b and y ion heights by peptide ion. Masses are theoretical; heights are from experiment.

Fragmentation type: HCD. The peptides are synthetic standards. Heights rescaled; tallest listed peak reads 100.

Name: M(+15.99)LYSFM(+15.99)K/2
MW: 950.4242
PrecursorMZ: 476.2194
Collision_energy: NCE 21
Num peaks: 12
147.113 8 y1
261.127 46 b2
294.148 5 y2
346.160 3 y5++
402.702 1 y6++
424.190 17 b3
441.217 9 y3
511.222 2 b4
528.249 42 y4
658.291 6 b5
691.312 100 y5
804.396 12 y6

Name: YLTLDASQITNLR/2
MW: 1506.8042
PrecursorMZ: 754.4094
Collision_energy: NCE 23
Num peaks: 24
175.119 15 y1
277.155 56 b2
288.203 20 y2
378.202 46 b3
402.246 22 y3
491.286 10 b4
503.294 49 y4
565.812 7 y10++
606.313 20 b5
616.336 51 y11++
672.878 7 y12++
677.350 12 b6
744.436 27 y6
764.383 5 b7
831.468 61 y7
892.441 10 b8
902.505 51 y8
1005.525 12 b9
1017.532 100 y9
1106.573 7 b10
1130.616 44 y10
1220.616 5 b11
1231.664 76 y11
1333.700 2 b12

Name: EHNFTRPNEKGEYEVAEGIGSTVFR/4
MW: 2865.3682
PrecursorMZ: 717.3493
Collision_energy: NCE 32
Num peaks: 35
175.119 6 y1
267.109 20 b2
322.187 4 y2
381.152 6 b3
390.224 1 y7++
421.256 4 y3
522.303 8 y4
528.220 1 b4
534.915 2 b13+++
563.257 3 b9++
577.929 6 b14+++
609.336 18 y5
610.952 3 b15+++
634.631 1 b16+++
655.815 2 b11++
662.325 1 y18+++
666.357 100 y6
696.652 2 b18+++
720.337 5 b12++
753.354 2 b20+++
779.441 13 y7
785.369 7 b6
801.868 4 b13++
829.415 1 y22+++
836.462 45 y8
866.390 10 b14++
915.924 5 b15++
951.442 5 b16++
965.505 23 y9
996.465 2 b8
1015.964 3 b17++
1036.542 18 y10
1044.474 9 b18++
1125.507 3 b9
1135.611 2 y11

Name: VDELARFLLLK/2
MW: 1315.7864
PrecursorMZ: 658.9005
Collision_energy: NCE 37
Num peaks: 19
147.113 91 y1
215.103 27 b2
260.197 43 y2
342.687 4 b6++
344.145 15 b3
373.281 5 y3
395.271 17 y6++
551.853 10 y9++
609.366 6 y10++
684.367 17 b6
789.535 4 y6
831.436 28 b7
860.572 13 y7
944.520 60 b8
973.656 14 y8
1057.604 100 b9
1102.698 12 y9
1170.688 20 b10
1217.725 19 y10

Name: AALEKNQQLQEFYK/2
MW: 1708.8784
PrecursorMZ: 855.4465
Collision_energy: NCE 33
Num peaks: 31
143.081 23 b2
147.113 51 y1
256.166 81 b3
310.176 89 y2
378.206 2 b7++
385.208 33 b4
442.235 8 b8++
457.245 62 y3
498.777 7 b9++
513.303 10 b5
562.807 9 b10++
586.287 54 y4
627.346 40 b6
663.346 53 y10++
700.862 4 b12++
714.346 45 y5
727.867 25 y11++
755.405 19 b7
784.409 29 y12++
819.928 8 y13++
827.430 40 y6
883.463 23 b8
955.488 34 y7
996.547 22 b9
1083.547 33 y8
1124.606 9 b10
1197.590 100 y9
1253.648 14 b11
1325.685 42 y10
1400.717 3 b12
1454.727 13 y11

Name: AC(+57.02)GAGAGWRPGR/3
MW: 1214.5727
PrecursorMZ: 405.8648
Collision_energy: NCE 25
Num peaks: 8
232.075 6 b2
289.096 2 b3
329.193 2 y3
400.220 2 y7++
428.730 9 y8++
464.249 8 y9++
492.760 100 y10++
572.775 11 y11++

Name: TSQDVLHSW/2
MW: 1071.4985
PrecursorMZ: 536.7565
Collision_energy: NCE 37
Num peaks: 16
189.087 40 b2
205.097 27 y1
292.129 40 y2
317.146 2 b3
321.174 4 y5++
429.188 100 y3
432.173 10 b4
434.712 1 b8++
531.241 3 b5
542.272 32 y4
641.341 14 y5
644.325 3 b6
756.367 30 y6
868.416 9 b8
884.426 6 y7
971.458 5 y8

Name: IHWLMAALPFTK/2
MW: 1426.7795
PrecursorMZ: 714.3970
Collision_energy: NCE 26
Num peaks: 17
147.113 8 y1
248.160 4 y2
251.150 90 b2
437.230 38 b3
492.282 30 y4
550.314 10 b4
605.366 8 y5
657.855 38 y11++
676.403 11 y6
681.354 6 b5
747.440 12 y7
752.391 7 b6
823.428 12 b7
878.480 29 y8
936.512 17 b8
991.565 38 y9
1177.644 100 y10